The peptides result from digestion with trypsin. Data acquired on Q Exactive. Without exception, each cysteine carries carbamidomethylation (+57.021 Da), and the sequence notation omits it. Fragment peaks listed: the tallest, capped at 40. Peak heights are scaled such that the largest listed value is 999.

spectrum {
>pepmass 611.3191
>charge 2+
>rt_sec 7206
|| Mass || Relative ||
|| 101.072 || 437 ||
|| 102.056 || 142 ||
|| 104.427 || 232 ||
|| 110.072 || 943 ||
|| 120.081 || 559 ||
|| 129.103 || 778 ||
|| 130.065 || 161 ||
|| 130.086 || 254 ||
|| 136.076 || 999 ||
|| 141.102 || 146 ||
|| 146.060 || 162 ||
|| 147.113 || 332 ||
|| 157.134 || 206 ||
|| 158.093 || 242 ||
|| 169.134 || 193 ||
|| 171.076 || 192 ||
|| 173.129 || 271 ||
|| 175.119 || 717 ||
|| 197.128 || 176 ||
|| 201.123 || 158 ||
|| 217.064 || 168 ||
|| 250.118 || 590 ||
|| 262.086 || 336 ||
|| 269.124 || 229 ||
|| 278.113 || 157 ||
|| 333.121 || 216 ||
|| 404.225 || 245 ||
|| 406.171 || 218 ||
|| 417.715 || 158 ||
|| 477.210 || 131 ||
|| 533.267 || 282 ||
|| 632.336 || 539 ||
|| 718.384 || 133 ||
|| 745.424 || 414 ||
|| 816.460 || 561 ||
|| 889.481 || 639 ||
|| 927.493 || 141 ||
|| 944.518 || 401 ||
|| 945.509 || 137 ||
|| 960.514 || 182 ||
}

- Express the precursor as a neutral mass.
  1220.624 Da [(m/z − 1.00728) × 2].

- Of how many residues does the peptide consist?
  11 residues long.

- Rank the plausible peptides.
  NYQAIVEAASR
P(correct): 90%

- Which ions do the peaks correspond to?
  imm. Q = 101.07, imm. E = 102.06, imm. Y = 136.08, y1-NH3 = 158.09, y1 = 175.12, a2 = 250.12, b2 = 278.11, y4 = 404.23, b3 = 406.17, b4 = 477.21, y5 = 533.27, y6 = 632.34, y7 = 745.42, y8 = 816.46, y9-NH3 = 927.49, y9 = 944.52

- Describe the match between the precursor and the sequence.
  Computed m/z 611.3148, giving +7.1 ppm error.